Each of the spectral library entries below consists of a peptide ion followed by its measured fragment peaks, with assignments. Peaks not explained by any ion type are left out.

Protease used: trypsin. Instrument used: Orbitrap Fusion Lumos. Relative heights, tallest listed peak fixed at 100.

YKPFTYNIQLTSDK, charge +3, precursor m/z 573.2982
{147.1128, 22%} y1,
{262.1397, 19%} y2,
{292.1652, 14%} b2,
{328.1650, 12%} PFT-H2O internal,
{337.1797, 10%} y6-H2O 2+,
{346.1760, 34%} PFT internal,
{349.1717, 48%} y3,
{450.2190, 72%} y4,
{563.3024, 100%} y5,
{623.2823, 30%} PFTYN internal,
{637.3287, 16%} b5,
{673.3484, 15%} y6-H2O,
{674.3343, 71%} y6-NH3,
{691.3606, 74%} y6,
{804.4446, 32%} y7,
{897.4203, 12%} b7-NH3,
{914.4362, 35%} b7,
{918.4874, 29%} y8,
{1182.5891, 15%} y10
Confidence: confident, 99%